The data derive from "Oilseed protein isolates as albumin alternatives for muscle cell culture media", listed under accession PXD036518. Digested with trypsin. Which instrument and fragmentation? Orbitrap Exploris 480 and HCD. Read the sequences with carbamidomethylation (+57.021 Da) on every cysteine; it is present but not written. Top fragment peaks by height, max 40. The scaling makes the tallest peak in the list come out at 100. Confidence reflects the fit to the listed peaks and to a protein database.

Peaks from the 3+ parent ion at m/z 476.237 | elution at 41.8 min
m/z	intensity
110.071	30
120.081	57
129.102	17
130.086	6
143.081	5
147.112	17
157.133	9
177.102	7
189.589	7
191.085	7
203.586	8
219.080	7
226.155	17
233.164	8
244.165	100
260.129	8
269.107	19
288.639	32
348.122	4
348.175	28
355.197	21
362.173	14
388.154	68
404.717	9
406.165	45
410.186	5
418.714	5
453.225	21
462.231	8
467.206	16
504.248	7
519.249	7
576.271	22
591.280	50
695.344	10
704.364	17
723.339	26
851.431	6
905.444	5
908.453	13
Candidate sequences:
  HMHIGFISMEPK	almost certain, 99%
Modifications: none | Chemical formula: C64H99N17O16S2 | Monoisotopic mass: 1425.6897 Da | Share of listed intensity explained: 88% | Backbone bonds with an ion: 9 of 11 | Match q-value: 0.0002 | Stretches of unproven order: H1-M2, M9-E10
Assignments:
110.071  Imm-H
120.081  Imm-F
129.102  y1-H2O+
130.086  y1-NH3+
147.112  y1+
191.085  int. SM-CO
203.586  b3++
219.080  int. SM
226.155  y2-H2O+
244.165  y2+
260.129  b4++
269.107  b2+
288.639  b5++
348.122  int. SME
355.197  y3-H2O+
362.173  b6++
388.154  b3-H2O+
406.165  b3+
418.714  b7++
453.225  b8-H2O++
462.231  b8++
504.248  y4+
519.249  b4+
576.271  b5+
591.280  y5+
695.344  a6+
704.364  y6+
723.339  b6+
851.431  y7+
905.444  b8-H2O+
908.453  y8+